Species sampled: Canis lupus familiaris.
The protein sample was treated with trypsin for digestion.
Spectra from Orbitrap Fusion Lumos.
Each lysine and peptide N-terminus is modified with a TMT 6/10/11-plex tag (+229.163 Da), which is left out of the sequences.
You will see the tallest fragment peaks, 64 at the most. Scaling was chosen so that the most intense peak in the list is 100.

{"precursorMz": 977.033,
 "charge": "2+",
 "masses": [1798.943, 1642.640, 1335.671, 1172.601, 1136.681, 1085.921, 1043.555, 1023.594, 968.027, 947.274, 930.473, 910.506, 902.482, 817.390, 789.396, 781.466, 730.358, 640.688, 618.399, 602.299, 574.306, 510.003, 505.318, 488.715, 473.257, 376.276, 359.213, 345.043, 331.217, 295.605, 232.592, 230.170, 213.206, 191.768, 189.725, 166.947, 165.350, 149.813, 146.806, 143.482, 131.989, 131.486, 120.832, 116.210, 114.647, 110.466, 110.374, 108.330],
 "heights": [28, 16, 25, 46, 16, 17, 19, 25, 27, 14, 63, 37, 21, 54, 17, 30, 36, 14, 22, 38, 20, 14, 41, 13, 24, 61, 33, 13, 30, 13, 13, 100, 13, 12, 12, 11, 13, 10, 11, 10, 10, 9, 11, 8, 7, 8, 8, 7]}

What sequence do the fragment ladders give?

The precursor is at m/z 977.033, its charge is 2+, and its neutral mass is 1952.051 Da.

Reading from the C-terminal end, the y series starts at water plus a proton (19.018):
y1 376.276: +357.258 = K(+229.16)
y2 505.318: +129.042 = E
y3 618.399: +113.081 = L/I
y4 781.466: +163.067 = Y
y5 910.506: +129.040 = E
y6 1023.594: +113.088 = L/I
y7 1136.681: +113.087 = L/I
MH+ - last y ion: 816.38 = a stretch that the mass alone does not identify

The b series is read from the N-terminus and starts from a proton (1.007):
b1 359.213: +358.206 = E with the terminal +229.16
b2 473.257: +114.044 = N
b3 602.299: +129.042 = E
b4 730.358: +128.059 = Q
b5 817.390: +87.032 = S
b6 930.473: +113.083 = L/I
b7 1043.555: +113.082 = L/I
b8 1172.601: +129.046 = E
b9 1335.671: +163.070 = Y
Gap between the last b ion and the whole peptide (MH+, less water): 599.38 = a stretch that the mass alone does not identify

The assignment is ENEQSLLEYLEK, and calculation gives its mass as 1952.051 Da. The masses do not tell L from I, so that choice is not read from the ladders.

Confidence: 0.99
Marked peaks: 230.170 -> cleaved tag; 331.217 -> a1; 359.213 -> b1; 376.276 -> y1; 473.257 -> b2; 505.318 -> y2; 574.306 -> a3; 602.299 -> b3; 618.399 -> y3; 730.358 -> b4; 781.466 -> y4; 789.396 -> a5; 817.390 -> b5; 902.482 -> a6; 910.506 -> y5; 930.473 -> b6; 968.027 -> precursor-H2O++; 1023.594 -> y6; 1043.555 -> b7; 1136.681 -> y7; 1172.601 -> b8; 1335.671 -> b9